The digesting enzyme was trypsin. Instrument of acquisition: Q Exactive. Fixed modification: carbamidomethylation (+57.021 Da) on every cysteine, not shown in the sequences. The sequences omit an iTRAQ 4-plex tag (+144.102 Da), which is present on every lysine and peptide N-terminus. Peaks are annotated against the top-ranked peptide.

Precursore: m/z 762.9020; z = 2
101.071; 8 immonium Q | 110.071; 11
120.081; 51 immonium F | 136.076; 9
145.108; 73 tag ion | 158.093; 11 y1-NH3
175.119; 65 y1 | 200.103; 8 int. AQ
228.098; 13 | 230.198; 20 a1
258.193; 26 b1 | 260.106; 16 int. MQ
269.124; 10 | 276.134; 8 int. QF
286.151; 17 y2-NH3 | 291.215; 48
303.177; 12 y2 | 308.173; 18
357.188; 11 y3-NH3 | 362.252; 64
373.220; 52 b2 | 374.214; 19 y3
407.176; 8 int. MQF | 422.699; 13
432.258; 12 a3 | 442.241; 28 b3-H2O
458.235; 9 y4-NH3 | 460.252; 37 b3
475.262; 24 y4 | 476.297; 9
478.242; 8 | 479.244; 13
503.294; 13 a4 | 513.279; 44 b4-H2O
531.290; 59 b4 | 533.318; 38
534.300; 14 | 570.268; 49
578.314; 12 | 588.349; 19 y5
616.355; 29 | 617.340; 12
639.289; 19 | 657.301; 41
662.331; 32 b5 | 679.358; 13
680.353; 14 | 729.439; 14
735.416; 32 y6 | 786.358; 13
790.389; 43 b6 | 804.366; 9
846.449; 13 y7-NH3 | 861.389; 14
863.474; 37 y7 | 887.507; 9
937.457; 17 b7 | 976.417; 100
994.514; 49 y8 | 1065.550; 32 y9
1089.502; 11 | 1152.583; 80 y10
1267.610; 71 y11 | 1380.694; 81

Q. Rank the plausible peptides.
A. LDSAMQFLTAQR
Confidence: 99%

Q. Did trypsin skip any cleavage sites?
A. Zero missed sites.

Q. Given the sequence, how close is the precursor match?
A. The m/z should be 762.9017 in theory, so the error is +0.4 ppm.

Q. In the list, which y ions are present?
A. y1, y2, y3, y4, y5, y6, y7, y8, y9, y10 and y11.

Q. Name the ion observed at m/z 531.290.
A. Peak at m/z 531.290, assigned b4: the first 4 residues (LDSA), charge 1+.